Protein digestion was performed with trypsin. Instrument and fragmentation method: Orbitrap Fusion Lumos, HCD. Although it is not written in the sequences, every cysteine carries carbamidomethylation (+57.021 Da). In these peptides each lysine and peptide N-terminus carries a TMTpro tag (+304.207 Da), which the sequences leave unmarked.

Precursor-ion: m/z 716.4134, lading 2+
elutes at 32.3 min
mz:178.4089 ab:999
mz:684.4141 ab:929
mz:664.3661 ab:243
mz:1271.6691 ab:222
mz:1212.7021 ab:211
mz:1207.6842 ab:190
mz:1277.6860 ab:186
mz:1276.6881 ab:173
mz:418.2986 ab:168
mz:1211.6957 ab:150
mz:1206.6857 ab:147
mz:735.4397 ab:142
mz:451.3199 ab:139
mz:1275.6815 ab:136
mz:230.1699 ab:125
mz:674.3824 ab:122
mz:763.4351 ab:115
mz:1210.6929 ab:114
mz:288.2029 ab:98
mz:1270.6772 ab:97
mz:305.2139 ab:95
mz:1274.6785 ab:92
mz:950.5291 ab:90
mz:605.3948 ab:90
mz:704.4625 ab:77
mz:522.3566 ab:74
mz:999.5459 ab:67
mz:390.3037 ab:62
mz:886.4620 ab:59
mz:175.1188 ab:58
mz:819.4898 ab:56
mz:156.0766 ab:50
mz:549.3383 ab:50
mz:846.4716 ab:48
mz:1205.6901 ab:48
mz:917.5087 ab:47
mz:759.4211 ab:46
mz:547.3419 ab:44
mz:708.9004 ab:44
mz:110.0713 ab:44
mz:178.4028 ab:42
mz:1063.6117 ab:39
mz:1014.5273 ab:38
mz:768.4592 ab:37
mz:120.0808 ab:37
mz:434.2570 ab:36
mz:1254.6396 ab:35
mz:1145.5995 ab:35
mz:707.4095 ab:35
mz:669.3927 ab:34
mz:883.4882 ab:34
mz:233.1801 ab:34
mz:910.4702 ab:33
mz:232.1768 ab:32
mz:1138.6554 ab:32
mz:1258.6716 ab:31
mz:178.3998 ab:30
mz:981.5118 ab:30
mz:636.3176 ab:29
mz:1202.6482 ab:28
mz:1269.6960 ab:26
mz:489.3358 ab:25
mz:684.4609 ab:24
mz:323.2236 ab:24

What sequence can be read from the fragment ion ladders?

A neutral mass of 1430.812 Da follows from the precursor at m/z 716.4134 with charge 2+.

y series | from C-terminus | start H2O + H+ (19.018):
y1 451.3199: +432.3021 = K(+304.21)
y2 522.3566: +71.0367 = A
y3 669.3927: +147.0361 = M(+15.99)
y4 768.4592: +99.0665 = V
y5 883.4882: +115.0290 = D
y6 1014.5273: +131.0391 = M
From the final y ion to the whole peptide (MH+): 417.29 = L/I with the terminal +304.21

Starting from a proton (1.007), the b series reads from the N-terminus:
b1 418.2986: +417.2913 = L/I with the terminal +304.21
b2 549.3383: +131.0397 = M
b3 664.3661: +115.0278 = D
b4 763.4351: +99.0690 = V
b5 910.4702: +147.0351 = M(+15.99)
b6 981.5118: +71.0416 = A
Step from the last b ion to MH+ less water: 432.30 = K(+304.21)

Answer: the peptide is LMDVM(+15.99)AK, with calculated mass 1430.812 Da. Caveat: nothing in these steps tells L from I.

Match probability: 99%
Matched peaks: 684.41 precursor-CH4SO++, 664.37 b3, 418.30 b1, 735.44 a4, 451.32 y1, 763.44 b4, 305.21 intact tag, 950.53 y6-CH4SO, 605.39 y3-CH4SO, 704.46 y4-CH4SO, 522.36 y2, 390.30 a1, 819.49 y5-CH4SO, 549.34 b2, 846.47 b5-CH4SO, 917.51 b6-CH4SO, 1014.53 y6, 768.46 y4, 707.41 precursor-H2O++, 669.39 y3, 883.49 y5, 910.47 b5, 981.51 b6
Likely also present: ELPDTVGELR (2+), giving 175.12 y1, 288.20 y2, 547.34 b2, 674.38 y6, 759.42 b4, 886.46 y8, 999.55 y9, 1145.60 b8